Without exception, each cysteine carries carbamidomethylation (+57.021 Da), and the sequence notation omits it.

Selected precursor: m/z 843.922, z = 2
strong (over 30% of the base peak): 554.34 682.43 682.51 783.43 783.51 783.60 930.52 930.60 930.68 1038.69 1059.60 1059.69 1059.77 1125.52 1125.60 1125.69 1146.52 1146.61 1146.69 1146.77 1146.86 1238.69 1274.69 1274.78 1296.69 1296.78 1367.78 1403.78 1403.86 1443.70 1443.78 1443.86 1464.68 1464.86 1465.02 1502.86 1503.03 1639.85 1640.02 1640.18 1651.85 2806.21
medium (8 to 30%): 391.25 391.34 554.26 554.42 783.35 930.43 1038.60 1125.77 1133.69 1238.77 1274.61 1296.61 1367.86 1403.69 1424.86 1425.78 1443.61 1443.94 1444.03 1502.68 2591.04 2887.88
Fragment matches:
- 391.25: y3
- 554.34: y4
- 682.43: y5
- 783.51: y6
- 930.60: y7
- 1059.69: y8
- 1146.69: y9
- 1274.69: y10
- 1403.78: y11
- 1502.86: y12
- 1133.69: b10
- 1296.69: b11
- 1443.78: b12
- 1425.78: b12-H2O
Suggested sequence: IAVEQSEFTQYFPK
Est. probability: 90%
Mods: none
Calculated monoisotopic mass: 1685.8301 Da
Observed mass: 1685.829 Da

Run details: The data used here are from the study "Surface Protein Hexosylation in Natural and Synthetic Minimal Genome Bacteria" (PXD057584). Species listed for the study: Mycoplasmoides genitalium G37 and Mycoplasma mycoides subsp. capri str. GM12. Proteolysis was carried out with trypsin. Acquisition instrument: LTQ Orbitrap Velos Pro. Fragment masses are of low resolution, good to about 0.5 m/z.